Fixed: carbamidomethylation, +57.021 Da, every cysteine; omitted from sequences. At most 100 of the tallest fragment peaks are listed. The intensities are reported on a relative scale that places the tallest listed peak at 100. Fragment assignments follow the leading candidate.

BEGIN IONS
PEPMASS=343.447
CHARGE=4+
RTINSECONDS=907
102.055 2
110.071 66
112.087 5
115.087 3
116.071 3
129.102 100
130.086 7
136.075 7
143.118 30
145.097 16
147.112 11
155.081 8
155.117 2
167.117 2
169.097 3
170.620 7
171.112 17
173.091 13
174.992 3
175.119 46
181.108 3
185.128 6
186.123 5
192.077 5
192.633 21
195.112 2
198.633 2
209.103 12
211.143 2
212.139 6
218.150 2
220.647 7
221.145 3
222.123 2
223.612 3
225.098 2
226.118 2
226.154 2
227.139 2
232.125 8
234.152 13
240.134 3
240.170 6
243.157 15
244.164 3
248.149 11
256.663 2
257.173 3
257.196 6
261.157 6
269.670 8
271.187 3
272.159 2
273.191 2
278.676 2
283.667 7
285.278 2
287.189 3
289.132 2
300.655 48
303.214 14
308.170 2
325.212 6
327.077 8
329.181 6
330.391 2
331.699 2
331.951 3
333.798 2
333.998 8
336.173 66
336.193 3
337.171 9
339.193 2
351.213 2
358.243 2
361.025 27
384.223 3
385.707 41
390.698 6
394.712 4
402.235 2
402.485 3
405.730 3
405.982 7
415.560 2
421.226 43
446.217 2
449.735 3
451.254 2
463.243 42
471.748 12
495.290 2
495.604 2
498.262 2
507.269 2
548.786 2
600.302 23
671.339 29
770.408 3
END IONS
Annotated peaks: 175.12 = y1 +R, 303.21 = y2 +K, 463.24 = y3 +C, 232.13 = y3++, 600.30 = y4 +H, 300.66 = y4++, 671.34 = y5 +A, 336.17 = y5++, 770.41 = y6 +V, 385.71 = y6++, 421.23 = y7++ +A, 471.75 = y8++ +T, 507.27 = y9++ +A, 257.20 = b2 +KK, 129.10 = b2++, 358.24 = b3 +T, 234.15 = b7+++, 446.22 = y3-NH3, 223.61 = y3-NH3++, 498.26 = y9-H2O++, 548.79 = y10-H2O++, 240.17 = b2-NH3, 170.62 = b3-H2O++, 171.11 = b3-NH3++, 256.66 = b5-H2O++, 339.19 = precursor-NH3++++, 145.10 = internal-TA-CO, 155.08 = internal-TA-H2O, 173.09 = internal-TA, 181.11 = internal-AH-CO, 209.10 = internal-AH, 272.16 = internal-TAV, 289.13 = internal-CK, 308.17 = internal-VAH, 402.24 = internal-KTAT, 110.07 = imm(H), 112.09 = imm(R-NH3)
Match: KKTATAVAHCKR
Confidence: confident, 99%
Share of listed intensity explained: 67%
Protein: Small ribosomal subunit protein uS9 (RPS16, P62249)
Protein positions: 16-27
Protein's organism: Homo sapiens

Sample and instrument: The material is from Homo sapiens. Proteolytic enzyme: trypsin. Fragmentation method: HCD.